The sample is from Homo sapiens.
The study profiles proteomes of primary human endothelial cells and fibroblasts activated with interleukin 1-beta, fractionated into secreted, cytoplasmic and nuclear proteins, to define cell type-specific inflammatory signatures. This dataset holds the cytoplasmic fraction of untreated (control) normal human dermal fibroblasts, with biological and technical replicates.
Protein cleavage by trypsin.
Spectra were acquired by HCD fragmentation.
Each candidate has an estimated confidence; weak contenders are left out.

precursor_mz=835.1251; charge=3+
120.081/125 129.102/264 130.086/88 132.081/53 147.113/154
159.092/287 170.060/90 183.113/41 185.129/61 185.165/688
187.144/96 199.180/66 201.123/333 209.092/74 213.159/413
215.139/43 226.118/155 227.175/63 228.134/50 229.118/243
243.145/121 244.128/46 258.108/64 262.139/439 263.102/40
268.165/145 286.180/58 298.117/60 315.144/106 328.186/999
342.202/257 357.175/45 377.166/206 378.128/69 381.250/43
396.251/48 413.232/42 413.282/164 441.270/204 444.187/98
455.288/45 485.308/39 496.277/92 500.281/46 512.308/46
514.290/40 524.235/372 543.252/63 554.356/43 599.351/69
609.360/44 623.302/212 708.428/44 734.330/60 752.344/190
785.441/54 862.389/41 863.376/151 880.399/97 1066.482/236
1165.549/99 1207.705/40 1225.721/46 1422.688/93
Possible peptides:
1. VLDIIATINKGSIVWQEVFDDK, 90%
Elemental formula: C115H183N27O35 | Calculated mass: 2502.3370 Da | Backbone bonds with an ion: 15 of 21 | Protein match: Beta-hexosaminidase subunit beta (HEXB, P07686) | Protein positions: 391-412 | Organism: Homo sapiens | Residues whose order the peaks leave open: V1-L2, A6-K10, G11-S12
Fragment ions: {"y1": 147.113, "y2": 262.139, "y3": 377.166, "y4": 524.235, "y5": 623.302, "y6": 752.344, "y7": 880.399, "y8": 1066.482, "y9": 1165.549, "y12": 1422.688, "b2": 213.159, "b3": 328.186, "b4": 441.270, "b5": 554.356, "b12": 1225.721, "y1-H2O": 129.102, "y1-NH3": 130.086, "y2-H2O": 244.128, "y6-H2O": 734.330, "y7-H2O": 862.389, "y7-NH3": 863.376, "b7-H2O": 708.428, "b12-H2O": 1207.705, "a2": 185.165, "int SI-H2O": 183.113, "int IA": 185.129, "int TI-CO": 187.144, "int II-CO": 199.180, "int SI": 201.123, "int TI": 215.139, "int II": 227.175, "int IN": 228.134, "int LD": 229.118, "int NK": 243.145, "int QE": 258.108, "int FD": 263.102, "int WQ": 315.144, "int LDI": 342.202, "int QEV": 357.175, "int FDD": 378.128, "int WQE": 444.187, "int LDII": 455.288, "int VWQE": 543.252, "Imm-F": 120.081, "Imm-W": 159.092}